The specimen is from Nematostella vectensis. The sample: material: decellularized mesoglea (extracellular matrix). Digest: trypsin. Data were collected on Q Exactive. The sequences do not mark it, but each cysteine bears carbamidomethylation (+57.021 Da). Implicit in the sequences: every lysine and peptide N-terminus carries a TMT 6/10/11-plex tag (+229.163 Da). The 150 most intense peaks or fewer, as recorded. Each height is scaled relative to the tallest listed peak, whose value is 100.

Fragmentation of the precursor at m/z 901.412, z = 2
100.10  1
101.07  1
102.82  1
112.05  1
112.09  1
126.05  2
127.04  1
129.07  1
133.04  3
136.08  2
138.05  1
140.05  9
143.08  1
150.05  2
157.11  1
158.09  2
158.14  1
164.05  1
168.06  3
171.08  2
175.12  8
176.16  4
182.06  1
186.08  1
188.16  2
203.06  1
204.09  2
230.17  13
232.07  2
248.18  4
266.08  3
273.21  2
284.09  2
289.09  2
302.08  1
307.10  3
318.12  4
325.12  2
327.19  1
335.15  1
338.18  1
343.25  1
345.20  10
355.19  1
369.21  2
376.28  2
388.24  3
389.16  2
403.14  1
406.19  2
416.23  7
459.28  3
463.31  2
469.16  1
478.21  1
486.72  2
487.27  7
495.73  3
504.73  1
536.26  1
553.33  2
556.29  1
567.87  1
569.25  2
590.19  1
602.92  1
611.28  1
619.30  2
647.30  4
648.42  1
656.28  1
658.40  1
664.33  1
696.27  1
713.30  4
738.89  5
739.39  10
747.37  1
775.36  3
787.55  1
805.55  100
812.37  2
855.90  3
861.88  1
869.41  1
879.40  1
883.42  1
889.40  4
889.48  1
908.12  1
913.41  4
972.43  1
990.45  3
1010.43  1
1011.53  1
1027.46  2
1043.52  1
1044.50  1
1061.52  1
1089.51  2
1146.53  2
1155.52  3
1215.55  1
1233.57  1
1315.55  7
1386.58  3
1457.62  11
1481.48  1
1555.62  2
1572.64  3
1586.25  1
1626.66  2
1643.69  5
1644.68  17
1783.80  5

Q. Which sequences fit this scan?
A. DAACQNTVGSYACR, 0.99

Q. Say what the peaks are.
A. 101.07 -> imm(Q), 112.09 -> imm(R-NH3), 133.04 -> imm(C(cam)), 136.08 -> imm(Y), 157.11 -> y1-H2O+, 158.09 -> y1-NH3+, 175.12 -> y1+, 230.17 -> tag ion, 318.12 -> y2-NH3+, 335.15 -> y2+, 345.20 -> b1+, 388.24 -> a2+, 389.16 -> y3-NH3+, 403.14 -> CQN internal, 406.19 -> y3+, 416.23 -> b2+, 459.28 -> a3+, 487.27 -> b3+, 569.25 -> y4+, 619.30 -> a4+, 647.30 -> b4+, 656.28 -> y5+, 696.27 -> y6-NH3+, 713.30 -> y6+, 747.37 -> a5+, 775.36 -> b5+, 812.37 -> y7+, 889.40 -> b6+, 913.41 -> y8+, 972.43 -> b7-H2O+, 990.45 -> b7+, 1010.43 -> y9-NH3+, 1027.46 -> y9+, 1061.52 -> a8+, 1089.51 -> b8+, 1146.53 -> b9+, 1155.52 -> y10+, 1215.55 -> b10-H2O+, 1233.57 -> b10+, 1315.55 -> y11+, 1386.58 -> y12+, 1457.62 -> y13+

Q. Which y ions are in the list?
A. y1, y2, y3, y4, y5, y6, y7, y8, y9, y10, y11, y12 and y13.

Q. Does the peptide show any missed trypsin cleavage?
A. Zero.

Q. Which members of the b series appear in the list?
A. b1, b2, b3, b4, b5, b6, b7, b8, b9 and b10.

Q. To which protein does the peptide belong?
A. Uncharacterized protein (NEMVEDRAFT_v1g174086, A7STA4), residues 138 to 151.